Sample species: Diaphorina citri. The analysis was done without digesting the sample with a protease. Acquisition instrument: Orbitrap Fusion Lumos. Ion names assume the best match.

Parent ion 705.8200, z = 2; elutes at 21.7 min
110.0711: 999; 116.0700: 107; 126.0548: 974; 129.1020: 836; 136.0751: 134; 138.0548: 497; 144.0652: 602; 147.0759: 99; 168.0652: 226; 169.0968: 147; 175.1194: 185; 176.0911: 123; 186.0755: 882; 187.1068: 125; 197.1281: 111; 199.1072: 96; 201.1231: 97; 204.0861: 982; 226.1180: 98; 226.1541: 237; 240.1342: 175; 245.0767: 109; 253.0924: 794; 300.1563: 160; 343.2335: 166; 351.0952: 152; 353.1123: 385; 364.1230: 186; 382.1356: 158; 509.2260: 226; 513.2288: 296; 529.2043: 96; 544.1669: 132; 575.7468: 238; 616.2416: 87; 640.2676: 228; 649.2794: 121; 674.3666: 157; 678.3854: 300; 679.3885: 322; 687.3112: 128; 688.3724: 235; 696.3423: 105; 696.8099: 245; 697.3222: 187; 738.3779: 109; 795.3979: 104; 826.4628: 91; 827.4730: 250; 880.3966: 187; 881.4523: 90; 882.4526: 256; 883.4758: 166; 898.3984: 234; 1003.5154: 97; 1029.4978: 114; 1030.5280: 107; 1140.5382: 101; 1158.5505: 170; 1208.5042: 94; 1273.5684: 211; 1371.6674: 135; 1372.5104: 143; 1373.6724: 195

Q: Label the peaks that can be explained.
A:
110.07 imm(H)
253.09 b2
364.12 b3-H2O
382.14 b3
509.23 b9-H2O^2+
513.23 y4
529.20 b4
575.75 b10^2+
616.24 b5
640.27 b11^2+
696.81 parent-H2O^2+
738.38 y6
795.40 y7
880.40 b8-H2O
898.40 b8
1029.50 y9
1140.54 y10-H2O
1158.55 y10
1273.57 y11

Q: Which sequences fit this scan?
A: {"HDEFSGPKHDEL": "99%"}

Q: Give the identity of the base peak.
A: m/z 110.0711 is identified as imm(H), representing the immonium ion of histidine.

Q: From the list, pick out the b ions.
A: b2, b3, b4, b5, b8, b10 and b11.